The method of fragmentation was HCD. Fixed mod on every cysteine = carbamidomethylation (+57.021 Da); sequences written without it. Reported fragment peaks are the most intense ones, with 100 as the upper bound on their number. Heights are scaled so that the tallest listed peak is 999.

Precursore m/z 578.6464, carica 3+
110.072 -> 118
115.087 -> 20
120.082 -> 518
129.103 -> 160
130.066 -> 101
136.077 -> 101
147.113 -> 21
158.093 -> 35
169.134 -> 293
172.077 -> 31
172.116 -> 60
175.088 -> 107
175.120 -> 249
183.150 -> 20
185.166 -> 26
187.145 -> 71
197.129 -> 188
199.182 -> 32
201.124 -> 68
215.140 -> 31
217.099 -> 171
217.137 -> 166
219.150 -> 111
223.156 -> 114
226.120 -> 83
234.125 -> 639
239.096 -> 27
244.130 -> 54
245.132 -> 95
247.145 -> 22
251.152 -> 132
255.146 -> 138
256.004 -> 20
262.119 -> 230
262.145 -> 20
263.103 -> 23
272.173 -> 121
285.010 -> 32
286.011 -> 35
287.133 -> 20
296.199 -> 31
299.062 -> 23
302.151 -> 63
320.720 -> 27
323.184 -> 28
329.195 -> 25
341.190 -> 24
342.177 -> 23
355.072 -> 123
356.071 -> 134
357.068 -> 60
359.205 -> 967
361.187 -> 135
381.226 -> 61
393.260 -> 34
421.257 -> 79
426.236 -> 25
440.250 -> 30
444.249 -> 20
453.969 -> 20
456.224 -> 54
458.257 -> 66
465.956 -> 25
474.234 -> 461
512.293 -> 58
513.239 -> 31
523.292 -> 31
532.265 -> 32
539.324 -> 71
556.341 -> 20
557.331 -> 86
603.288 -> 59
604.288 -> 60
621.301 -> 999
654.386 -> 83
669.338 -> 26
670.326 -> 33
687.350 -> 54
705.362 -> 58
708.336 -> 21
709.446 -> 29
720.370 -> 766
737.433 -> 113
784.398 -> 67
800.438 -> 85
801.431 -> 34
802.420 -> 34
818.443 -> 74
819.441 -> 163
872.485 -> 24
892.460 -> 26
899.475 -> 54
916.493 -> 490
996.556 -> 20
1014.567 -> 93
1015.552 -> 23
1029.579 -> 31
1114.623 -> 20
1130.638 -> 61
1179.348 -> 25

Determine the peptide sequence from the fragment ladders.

The precursor ion at m/z 578.6464 carries charge 3+, so its neutral mass is 1732.917 Da.

y-ion ladder, read starting at the C-terminus, from H2O plus a proton (19.018):
y1 175.120: +156.102 = R
y2 272.173: +97.053 = P
y3 359.205: +87.032 = S
y4 474.234: +115.029 = D
y5 621.301: +147.067 = F
y6 720.370: +99.069 = V
y7 819.441: +99.071 = V
y8 916.493: +97.052 = P
y9 1029.579: +113.086 = L/I
Going from the last y ion to the whole peptide (MH+): 704.35 = a gap of unknown composition

Together the steps give [gap 704.35]LPVVFDSPR, with each open stretch written as its mass. L = Leu or Ile.

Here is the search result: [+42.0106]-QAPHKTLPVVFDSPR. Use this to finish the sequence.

704.35: [+42.0106]-QAPHKT, 704.361 by calculation
Its calculated mass is 1732.926 Da, and the precursor gives 1732.917.

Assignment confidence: probable, 90%
Peak annotations: 621.301: y5, 359.205: y3, 720.370: y6, 120.082: immonium F, 916.493: y8, 474.234: y4, 169.134: PV-CO internal, 175.120: y1, 197.129: PV internal, 819.441: y7, 255.146: y2-NH3, 272.173: y2, 110.072: immonium H, 219.150: VF-CO internal, 557.331: b10^2+, 800.438: b7-H2O, 187.145: TL-CO internal, 458.257: b8^2+, 302.151: y5-H2O^2+, 603.288: y5-H2O, 899.475: y8-NH3, 456.224: y4-H2O, 158.093: y1-NH3, 802.420: y7-NH3, 801.431: b7-NH3, 1029.579: y9, 215.140: TL internal, 296.199: PVV internal, 263.103: FD internal, 342.177: y3-NH3, 247.145: VF internal